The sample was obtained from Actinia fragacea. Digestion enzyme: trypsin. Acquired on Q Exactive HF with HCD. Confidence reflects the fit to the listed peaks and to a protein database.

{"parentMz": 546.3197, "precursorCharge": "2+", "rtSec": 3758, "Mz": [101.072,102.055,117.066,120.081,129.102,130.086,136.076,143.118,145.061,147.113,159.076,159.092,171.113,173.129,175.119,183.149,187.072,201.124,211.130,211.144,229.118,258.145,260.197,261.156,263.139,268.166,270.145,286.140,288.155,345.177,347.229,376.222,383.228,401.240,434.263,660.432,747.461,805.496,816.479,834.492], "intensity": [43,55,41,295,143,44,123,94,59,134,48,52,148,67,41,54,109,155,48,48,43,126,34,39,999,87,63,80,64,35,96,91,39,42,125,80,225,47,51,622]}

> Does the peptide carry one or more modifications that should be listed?
No, there is none to report.

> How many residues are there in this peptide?
It has 11 residues.

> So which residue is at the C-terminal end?
K = lysine.

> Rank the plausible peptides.
* SGISSLLSSLK, 99%

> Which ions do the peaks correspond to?
117.066: a2
129.102: y1-H2O
130.086: y1-NH3
145.061: b2
147.113: y1
258.145: b3
260.197: y2
270.145: int. ISS-H2O
288.155: int. ISS
345.177: b4
347.229: y3
401.240: int. ISSL
434.263: y4
660.432: y6
747.461: y7
816.479: y8-H2O
834.492: y8